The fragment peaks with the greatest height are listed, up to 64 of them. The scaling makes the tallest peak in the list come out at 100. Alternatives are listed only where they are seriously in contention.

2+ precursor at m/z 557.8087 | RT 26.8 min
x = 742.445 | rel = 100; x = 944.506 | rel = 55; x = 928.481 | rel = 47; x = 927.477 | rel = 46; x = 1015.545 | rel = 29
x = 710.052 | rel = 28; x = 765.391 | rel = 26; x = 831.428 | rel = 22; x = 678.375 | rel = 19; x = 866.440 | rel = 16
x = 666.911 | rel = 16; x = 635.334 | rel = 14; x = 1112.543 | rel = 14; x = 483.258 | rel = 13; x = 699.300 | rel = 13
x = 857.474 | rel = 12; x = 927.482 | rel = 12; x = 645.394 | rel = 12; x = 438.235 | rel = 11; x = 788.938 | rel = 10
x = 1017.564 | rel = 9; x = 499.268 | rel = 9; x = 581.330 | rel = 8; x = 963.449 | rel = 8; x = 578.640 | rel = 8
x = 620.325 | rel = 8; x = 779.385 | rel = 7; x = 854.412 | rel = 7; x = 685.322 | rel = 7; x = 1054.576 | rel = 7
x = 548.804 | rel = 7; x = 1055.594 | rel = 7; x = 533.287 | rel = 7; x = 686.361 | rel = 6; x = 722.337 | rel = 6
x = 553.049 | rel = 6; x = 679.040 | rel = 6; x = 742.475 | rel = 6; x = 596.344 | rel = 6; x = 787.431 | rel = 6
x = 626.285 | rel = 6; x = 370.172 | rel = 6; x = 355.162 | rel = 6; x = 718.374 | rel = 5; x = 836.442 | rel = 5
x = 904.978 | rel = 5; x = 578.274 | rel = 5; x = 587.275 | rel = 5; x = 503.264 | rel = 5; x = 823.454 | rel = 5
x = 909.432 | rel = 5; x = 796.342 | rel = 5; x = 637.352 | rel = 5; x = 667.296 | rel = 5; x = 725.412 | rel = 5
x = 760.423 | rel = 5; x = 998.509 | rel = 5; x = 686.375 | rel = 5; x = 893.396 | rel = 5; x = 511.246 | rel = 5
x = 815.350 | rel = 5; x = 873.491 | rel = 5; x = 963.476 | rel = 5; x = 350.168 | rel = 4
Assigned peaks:
- 645.39: y6+
- 742.45: y7+ +P
- 857.47: y8+ +D
- 944.51: y9+ +S
- 1015.55: y10+ +A
- 927.48: y9-NH3+
- 998.51: y10-NH3+
- 499.27: y10-H2O++
- 355.16: b4-H2O+
- 548.80: p-H2O++
- 370.17: int PSNA
- 483.26: int PSNAI
- 596.34: int PSNAII
- 928.48: y9-NH3+ 13C
Peptide call: VASDPSNAIIK
Probability correct: 0.99
Intensity explained: 45%
Taxon: Chryseobacterium nematophagum
Measured neutral mass: 1113.603 Da
Order not fixed by the main ion series: S6-K11

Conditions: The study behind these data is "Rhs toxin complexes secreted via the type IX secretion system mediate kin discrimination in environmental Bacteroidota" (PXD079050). Source species: Chryseobacterium nematophagum. Recorded for this sample: material: culture supernatant (secreted proteins); time: overnight culture; extract: TCA precipitation. Enzymatic digestion was performed using trypsin. The spectra were recorded on timsTOF HT.